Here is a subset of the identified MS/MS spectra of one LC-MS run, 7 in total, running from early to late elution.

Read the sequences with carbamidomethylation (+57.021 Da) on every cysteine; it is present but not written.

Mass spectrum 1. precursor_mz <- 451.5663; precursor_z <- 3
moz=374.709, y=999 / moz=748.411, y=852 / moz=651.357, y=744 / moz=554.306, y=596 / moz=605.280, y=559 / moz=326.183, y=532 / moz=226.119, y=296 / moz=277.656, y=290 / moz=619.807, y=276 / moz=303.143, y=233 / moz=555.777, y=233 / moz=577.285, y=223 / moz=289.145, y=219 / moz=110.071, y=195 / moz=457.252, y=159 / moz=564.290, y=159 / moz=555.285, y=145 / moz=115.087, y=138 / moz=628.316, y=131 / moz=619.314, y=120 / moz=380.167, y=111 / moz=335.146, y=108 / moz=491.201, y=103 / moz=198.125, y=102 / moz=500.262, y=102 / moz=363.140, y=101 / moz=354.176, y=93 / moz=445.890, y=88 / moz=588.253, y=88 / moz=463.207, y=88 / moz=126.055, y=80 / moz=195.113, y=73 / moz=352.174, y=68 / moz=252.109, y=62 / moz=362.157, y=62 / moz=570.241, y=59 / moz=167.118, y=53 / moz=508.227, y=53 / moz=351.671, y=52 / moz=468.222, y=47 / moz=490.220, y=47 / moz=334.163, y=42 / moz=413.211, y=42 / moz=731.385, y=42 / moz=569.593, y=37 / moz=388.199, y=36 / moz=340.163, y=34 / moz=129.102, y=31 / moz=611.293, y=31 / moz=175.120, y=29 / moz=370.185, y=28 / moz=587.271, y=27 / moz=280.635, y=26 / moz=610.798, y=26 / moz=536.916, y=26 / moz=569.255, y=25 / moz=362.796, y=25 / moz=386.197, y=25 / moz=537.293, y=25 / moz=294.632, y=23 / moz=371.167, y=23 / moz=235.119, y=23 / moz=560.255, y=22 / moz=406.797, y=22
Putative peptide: PQQGGHPPPPQGR 99%
Mods: none
Cleavages seen: 9 of 12
Protein: Salivary acidic proline-rich phosphoprotein 1/2 (PRH1, P02810)
Location: 95-107
Assigned peaks: 110.071 is H immonium | 167.118 is int. PP-CO | 175.120 is y_1 | 195.113 is int. PP | 198.125 is a_2 | 226.119 is b_2 | 235.119 is int. HP | 252.109 is int. GGH | 277.656 is y_5 2+ | 294.632 is b_6-NH3 2+ | 303.143 is b_6 2+ | 326.183 is y_6 2+ | 351.671 is b_7 2+ | 354.176 is b_3 | 371.167 is int. QQGG | 374.709 is y_7 2+ | 380.167 is int. QGGH | 445.890 is parent-NH3 3+ | 457.252 is y_4 | 468.222 is b_5 | 500.262 is y_10 2+ | 554.306 is y_5 | 555.777 is y_11-NH3 2+ | 564.290 is y_11 2+ | 577.285 is a_6 | 587.271 is b_6-H2O | 588.253 is b_6-NH3 | 605.280 is b_6 | 619.807 is y_12-NH3 2+ | 628.316 is y_12 2+ | 651.357 is y_6 | 731.385 is y_7-NH3 | 748.411 is y_7

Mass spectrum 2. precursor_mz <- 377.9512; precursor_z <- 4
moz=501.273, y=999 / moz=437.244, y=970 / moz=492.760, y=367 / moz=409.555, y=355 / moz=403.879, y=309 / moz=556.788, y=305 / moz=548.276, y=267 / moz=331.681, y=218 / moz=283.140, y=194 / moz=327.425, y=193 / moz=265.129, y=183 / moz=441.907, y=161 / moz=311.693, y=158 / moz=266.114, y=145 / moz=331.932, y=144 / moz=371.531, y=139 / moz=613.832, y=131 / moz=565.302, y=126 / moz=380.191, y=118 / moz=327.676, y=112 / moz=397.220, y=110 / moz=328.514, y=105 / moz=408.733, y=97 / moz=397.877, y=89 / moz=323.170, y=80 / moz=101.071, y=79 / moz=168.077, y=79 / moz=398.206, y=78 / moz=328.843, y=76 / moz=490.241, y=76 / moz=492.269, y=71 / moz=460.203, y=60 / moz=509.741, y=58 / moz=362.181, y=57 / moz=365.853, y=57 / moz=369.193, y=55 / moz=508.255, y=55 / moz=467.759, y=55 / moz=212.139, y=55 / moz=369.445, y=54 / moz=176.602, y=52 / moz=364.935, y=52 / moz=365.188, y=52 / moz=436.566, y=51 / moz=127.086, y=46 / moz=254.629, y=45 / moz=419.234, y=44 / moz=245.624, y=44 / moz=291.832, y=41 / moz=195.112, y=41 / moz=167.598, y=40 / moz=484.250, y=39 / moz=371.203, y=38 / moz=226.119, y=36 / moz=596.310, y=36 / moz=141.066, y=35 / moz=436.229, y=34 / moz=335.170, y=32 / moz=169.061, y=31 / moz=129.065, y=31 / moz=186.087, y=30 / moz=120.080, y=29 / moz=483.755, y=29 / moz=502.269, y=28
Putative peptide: QGPPQQGGHPRPPR 99%
Mods: none
Cleavages seen: 7 of 13
Protein: Salivary acidic proline-rich phosphoprotein 1/2 (PRH1, P02810)
Location: 109-122
Assigned peaks: 101.071 is a_1 | 168.077 is b_2-H2O | 169.061 is b_2-NH3 | 176.602 is y_3-NH3 2+ | 186.087 is b_2 | 195.112 is int. PP | 226.119 is int. PQ | 265.129 is b_3-H2O | 266.114 is b_3-NH3 | 283.140 is b_3 | 291.832 is y_8 3+ | 311.693 is y_5 2+ | 323.170 is int. PPQ | 331.681 is y_12 4+ | 331.932 is y_12 4+ M+1 | 362.181 is b_4-H2O | 380.191 is b_4 | 408.733 is y_7 2+ | 409.555 is y_11 3+ | 437.244 is y_8 2+ | 441.907 is y_12 3+ | 490.241 is b_5-H2O | 492.760 is y_9-NH3 2+ | 501.273 is y_9 2+ | 508.255 is b_5 | 556.788 is y_10-NH3 2+ | 565.302 is y_10 2+ | 613.832 is y_11 2+

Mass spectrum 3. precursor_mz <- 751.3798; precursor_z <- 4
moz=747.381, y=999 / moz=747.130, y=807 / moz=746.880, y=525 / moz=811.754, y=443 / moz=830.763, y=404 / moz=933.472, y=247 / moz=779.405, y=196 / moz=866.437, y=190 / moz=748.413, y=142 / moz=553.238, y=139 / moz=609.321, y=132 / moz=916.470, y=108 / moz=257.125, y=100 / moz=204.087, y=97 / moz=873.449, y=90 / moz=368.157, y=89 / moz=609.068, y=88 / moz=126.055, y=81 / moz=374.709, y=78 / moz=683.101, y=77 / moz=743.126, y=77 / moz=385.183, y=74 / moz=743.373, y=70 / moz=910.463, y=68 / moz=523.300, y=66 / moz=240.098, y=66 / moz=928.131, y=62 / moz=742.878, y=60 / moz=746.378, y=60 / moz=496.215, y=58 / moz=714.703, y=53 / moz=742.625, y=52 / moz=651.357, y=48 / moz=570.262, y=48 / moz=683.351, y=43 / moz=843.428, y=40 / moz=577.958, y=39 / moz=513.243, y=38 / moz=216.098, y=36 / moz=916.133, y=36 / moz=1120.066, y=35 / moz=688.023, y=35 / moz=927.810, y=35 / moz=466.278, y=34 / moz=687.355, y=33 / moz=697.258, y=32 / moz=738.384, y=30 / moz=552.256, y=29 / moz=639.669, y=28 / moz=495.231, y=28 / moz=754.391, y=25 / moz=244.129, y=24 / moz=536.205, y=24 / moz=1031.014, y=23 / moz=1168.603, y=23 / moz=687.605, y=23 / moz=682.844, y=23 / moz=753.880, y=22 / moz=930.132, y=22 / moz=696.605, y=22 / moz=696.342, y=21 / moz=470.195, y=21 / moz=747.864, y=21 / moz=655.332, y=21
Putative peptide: QQQQGPPPPQGKPQGPPQQGGHPPPPQGR 90%
Mods: none
Cleavages seen: 12 of 28
Protein: Salivary acidic proline-rich phosphoprotein 1/2 (PRH1, P02810)
Location: 79-107
Assigned peaks: 240.098 is b_2-NH3 | 257.125 is b_2 | 368.157 is b_3-NH3 | 374.709 is y_7 2+ | 385.183 is b_3 | 495.231 is b_4-H2O | 496.215 is b_4-NH3 | 513.243 is b_4 | 552.256 is b_5-H2O | 553.238 is b_5-NH3 | 570.262 is b_5 | 577.958 is y_17 3+ | 639.669 is y_19 3+ | 651.357 is y_6 | 687.355 is y_27 4+ | 687.605 is y_27 4+ M+1 | 714.703 is y_21 3+ | 746.880 is parent-H2O 4+ | 747.130 is parent-NH3 4+ | 747.381 is parent-NH3 4+ M+1 | 748.413 is y_7 | 753.880 is y_15 2+ | 779.405 is y_23 3+ | 811.754 is y_24 3+ | 830.763 is y_25 3+ | 866.437 is y_17 2+ | 873.449 is y_26 3+ | 916.133 is y_27 3+ | 916.470 is y_27 3+ M+1 | 1031.014 is b_20 2+ | 1168.603 is y_23 2+

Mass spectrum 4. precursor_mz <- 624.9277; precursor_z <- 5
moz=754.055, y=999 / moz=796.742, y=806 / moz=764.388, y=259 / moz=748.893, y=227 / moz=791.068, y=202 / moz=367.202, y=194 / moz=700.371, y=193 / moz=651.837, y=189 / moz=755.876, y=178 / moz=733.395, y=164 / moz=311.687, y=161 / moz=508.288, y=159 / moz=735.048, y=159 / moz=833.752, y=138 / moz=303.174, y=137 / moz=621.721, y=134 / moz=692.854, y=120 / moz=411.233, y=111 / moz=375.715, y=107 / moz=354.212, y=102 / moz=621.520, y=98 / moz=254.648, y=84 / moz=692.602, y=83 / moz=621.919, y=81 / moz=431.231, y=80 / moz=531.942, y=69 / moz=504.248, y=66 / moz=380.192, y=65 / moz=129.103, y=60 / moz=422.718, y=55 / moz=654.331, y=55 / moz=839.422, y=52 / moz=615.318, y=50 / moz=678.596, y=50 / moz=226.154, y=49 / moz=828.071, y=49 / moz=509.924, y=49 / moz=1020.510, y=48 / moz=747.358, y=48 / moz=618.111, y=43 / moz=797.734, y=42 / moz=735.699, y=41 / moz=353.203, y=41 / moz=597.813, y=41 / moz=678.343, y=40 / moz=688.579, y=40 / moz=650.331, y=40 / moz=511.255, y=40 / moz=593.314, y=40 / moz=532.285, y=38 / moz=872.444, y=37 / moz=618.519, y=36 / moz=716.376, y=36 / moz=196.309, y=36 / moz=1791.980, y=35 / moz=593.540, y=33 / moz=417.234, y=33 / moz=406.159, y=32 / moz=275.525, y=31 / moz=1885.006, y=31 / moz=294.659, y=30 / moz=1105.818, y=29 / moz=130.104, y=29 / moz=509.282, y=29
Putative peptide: KPQGPPQQGGNRPQGPPPPGKPQGPPPQGDK 90%
Mods: none
Cleavages seen: 13 of 30
Protein: Basic salivary proline-rich protein 1 (PRB1, P04280)
Location: 239-269
Assigned peaks: 129.103 is y_1-H2O | 226.154 is b_2 | 254.648 is b_5 2+ | 294.659 is b_6-NH3 2+ | 303.174 is b_6 2+ | 354.212 is b_3 | 367.202 is b_7 2+ | 380.192 is int. PQGP | 411.233 is b_4 | 422.718 is b_8-NH3 2+ | 431.231 is b_8 2+ | 508.288 is b_5 | 509.924 is b_15 3+ | 531.942 is y_16 3+ | 621.520 is parent-NH3 5+ | 621.721 is parent-NH3 5+ M+1 | 621.919 is parent-NH3 5+ M+2 | 651.837 is y_13 2+ | 700.371 is y_14 2+ | 716.376 is b_7-NH3 | 733.395 is b_7 | 735.048 is y_22 3+ | 748.893 is y_15 2+ | 754.055 is y_23 3+ | 755.876 is b_15-NH3 2+ | 764.388 is b_15 2+ | 796.742 is y_24 3+ | 839.422 is y_25 3+ | 1020.510 is y_10

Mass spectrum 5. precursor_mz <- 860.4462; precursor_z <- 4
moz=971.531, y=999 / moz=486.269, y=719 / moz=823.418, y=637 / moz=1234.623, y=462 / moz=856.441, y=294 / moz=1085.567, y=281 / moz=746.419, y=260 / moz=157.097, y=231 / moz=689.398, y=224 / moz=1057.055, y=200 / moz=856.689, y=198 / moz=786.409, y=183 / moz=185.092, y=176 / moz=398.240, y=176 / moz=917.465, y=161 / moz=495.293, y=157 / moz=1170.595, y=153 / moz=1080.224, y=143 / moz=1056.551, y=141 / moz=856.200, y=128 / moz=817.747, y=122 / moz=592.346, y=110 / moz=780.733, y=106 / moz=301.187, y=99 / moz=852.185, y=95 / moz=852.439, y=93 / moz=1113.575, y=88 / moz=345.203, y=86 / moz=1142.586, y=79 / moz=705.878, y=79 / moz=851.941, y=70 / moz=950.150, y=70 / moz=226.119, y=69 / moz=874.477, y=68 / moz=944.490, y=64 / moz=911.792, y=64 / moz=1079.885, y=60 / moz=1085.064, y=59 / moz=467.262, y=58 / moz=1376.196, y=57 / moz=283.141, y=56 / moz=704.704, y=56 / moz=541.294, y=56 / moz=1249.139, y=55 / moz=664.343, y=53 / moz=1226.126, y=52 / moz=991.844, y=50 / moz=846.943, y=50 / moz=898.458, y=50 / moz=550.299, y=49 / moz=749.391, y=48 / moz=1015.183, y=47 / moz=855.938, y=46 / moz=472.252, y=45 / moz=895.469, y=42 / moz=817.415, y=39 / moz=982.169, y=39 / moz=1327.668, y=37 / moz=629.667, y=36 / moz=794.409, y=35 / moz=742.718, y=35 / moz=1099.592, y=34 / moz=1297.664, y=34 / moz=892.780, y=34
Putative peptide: [-17.0265]-QGGNKPQGPPSPPGKPQGPPPQGGNQPQGPPPPPGK 90%
Mods: cyclisation to pyroglutamate on the N-terminus
Cleavages seen: 17 of 35
Protein: Basic salivary proline-rich protein 2 (PRB2, P02812)
Location: 42-77
Assigned peaks: 157.097 is int. PS-CO | 185.092 is int. PS | 226.119 is int. PQ | 283.141 is b_6 2+ | 301.187 is y_3 | 345.203 is y_7 2+ | 398.240 is y_4 | 486.269 is y_10 2+ | 495.293 is y_5 | 550.299 is y_11 2+ | 592.346 is y_6 | 629.667 is b_20 3+ | 664.343 is y_14 2+ | 689.398 is y_7 | 704.704 is b_22 3+ | 705.878 is b_15 2+ | 742.718 is b_24 3+ | 746.419 is y_8 | 780.733 is b_25 3+ | 823.418 is b_26 3+ | 846.943 is b_18 2+ | 855.938 is parent-H2O 4+ | 856.200 is parent-NH3 4+ | 874.477 is y_9 | 895.469 is b_19 2+ | 898.458 is b_28 3+ | 917.465 is b_29 3+ | 971.531 is y_10 | 982.169 is b_31 3+ | 1056.551 is b_22 2+ | 1057.055 is b_22 2+ M+1 | 1085.064 is b_23 2+ | 1099.592 is y_11 | 1113.575 is b_24 2+ | 1170.595 is b_25 2+ | 1226.126 is b_26-NH3 2+ | 1234.623 is b_26 2+ | 1327.668 is y_14

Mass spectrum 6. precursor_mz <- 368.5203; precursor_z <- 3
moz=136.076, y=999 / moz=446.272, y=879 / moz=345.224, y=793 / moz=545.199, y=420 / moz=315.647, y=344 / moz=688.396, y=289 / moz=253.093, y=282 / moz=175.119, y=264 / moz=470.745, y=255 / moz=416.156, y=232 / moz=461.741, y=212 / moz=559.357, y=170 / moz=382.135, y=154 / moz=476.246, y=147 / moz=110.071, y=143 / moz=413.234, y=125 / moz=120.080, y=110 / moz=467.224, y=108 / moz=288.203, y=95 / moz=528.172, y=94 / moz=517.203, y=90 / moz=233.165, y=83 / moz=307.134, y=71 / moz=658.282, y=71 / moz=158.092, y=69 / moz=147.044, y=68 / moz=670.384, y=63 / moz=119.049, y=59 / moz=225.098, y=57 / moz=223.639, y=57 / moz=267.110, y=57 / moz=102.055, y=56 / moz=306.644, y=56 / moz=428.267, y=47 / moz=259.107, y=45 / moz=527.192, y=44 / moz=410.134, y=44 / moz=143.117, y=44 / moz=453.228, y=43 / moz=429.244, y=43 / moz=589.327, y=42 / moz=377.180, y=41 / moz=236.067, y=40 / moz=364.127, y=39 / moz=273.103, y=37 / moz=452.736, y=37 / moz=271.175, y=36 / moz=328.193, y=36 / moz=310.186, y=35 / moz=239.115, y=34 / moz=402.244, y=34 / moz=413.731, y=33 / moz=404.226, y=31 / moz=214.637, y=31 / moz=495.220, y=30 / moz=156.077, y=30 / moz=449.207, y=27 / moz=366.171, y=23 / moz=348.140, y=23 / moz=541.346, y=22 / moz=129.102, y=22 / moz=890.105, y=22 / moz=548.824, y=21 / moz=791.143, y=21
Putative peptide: YDHEITGLR 99%
Mods: none
Cleavages seen: 8 of 8
Protein: Pancreatic adenocarcinoma up-regulated factor (ZG16B, Q96DA0)
Location: 34-42
Assigned peaks: 102.055 is E immonium | 110.071 is H immonium | 136.076 is Y immonium | 158.092 is y_1-NH3 | 175.119 is y_1 | 214.637 is y_4-H2O 2+ | 223.639 is y_4 2+ | 225.098 is int. DH-CO | 239.115 is int. HE-CO | 253.093 is int. DH | 267.110 is int. HE | 271.175 is y_2-NH3 | 273.103 is b_4 2+ | 288.203 is y_2 | 345.224 is y_3 | 364.127 is int. DHE-H2O | 382.135 is int. DHE | 404.226 is y_7-H2O 2+ | 413.234 is y_7 2+ | 416.156 is b_3 | 429.244 is y_4-NH3 | 446.272 is y_4 | 461.741 is y_8-H2O 2+ | 470.745 is y_8 2+ | 495.220 is int. DHEI | 517.203 is a_4 | 527.192 is b_4-H2O | 541.346 is y_5-H2O | 545.199 is b_4 | 559.357 is y_5 | 658.282 is b_5 | 670.384 is y_6-H2O | 688.396 is y_6

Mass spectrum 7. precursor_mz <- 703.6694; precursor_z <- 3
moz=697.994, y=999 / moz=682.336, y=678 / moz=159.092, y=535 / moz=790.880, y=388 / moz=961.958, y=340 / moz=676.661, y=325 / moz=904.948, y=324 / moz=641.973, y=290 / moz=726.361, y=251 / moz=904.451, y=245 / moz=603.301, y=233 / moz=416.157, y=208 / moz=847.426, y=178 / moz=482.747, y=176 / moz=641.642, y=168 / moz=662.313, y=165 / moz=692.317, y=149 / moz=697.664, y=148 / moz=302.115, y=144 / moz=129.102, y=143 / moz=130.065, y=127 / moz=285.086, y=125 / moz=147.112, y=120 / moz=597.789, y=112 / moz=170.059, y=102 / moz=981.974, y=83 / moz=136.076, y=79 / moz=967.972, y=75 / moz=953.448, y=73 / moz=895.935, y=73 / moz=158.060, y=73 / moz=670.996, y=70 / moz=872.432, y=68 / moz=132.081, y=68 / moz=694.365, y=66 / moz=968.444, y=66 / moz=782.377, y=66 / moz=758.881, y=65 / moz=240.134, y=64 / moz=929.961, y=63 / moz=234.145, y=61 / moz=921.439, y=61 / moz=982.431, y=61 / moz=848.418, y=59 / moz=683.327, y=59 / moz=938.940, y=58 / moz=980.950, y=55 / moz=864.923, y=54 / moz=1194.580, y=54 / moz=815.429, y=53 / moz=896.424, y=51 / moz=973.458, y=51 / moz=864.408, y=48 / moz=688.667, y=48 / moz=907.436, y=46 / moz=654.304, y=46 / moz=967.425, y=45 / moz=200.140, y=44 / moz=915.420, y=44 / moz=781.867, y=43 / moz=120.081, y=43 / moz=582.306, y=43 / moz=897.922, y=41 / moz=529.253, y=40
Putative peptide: WDNLEKETEGLRQEM[+15.9949]SK 99%
Mods: oxidation on M15
Cleavages seen: 11 of 16
Protein: Apolipoprotein A-I (APOA1, P02647)
Location: 96-112
Assigned peaks: 129.102 is y_1-H2O | 147.112 is y_1 | 159.092 is W immonium | 234.145 is y_2 | 302.115 is b_2 | 416.157 is b_3 | 482.747 is y_8 2+ | 597.789 is y_10 2+ | 603.301 is y_15 3+ | 641.642 is y_16 3+ | 641.973 is y_16 3+ M+1 | 662.313 is y_11 2+ | 682.336 is parent-CH4SO 3+ | 694.365 is y_12-CH4SO 2+ | 697.664 is parent-H2O 3+ | 697.994 is parent-NH3 3+ | 726.361 is y_12 2+ | 758.881 is y_13-CH4SO 2+ | 782.377 is y_13-NH3 2+ | 790.880 is y_13 2+ | 815.429 is y_14-CH4SO 2+ | 847.426 is y_14 2+ | 864.923 is b_14 2+ | 895.935 is y_15-NH3 2+ | 904.451 is y_15 2+ | 904.948 is y_15 2+ M+1 | 915.420 is b_7 | 929.961 is y_16-CH4SO 2+ | 953.448 is y_16-NH3 2+ | 961.958 is y_16 2+ | 1194.580 is y_10

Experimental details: Species sampled: Homo sapiens. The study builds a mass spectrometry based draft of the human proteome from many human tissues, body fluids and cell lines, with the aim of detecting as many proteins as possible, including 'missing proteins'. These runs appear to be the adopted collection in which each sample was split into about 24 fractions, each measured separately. Note that fragmentation was by HCD.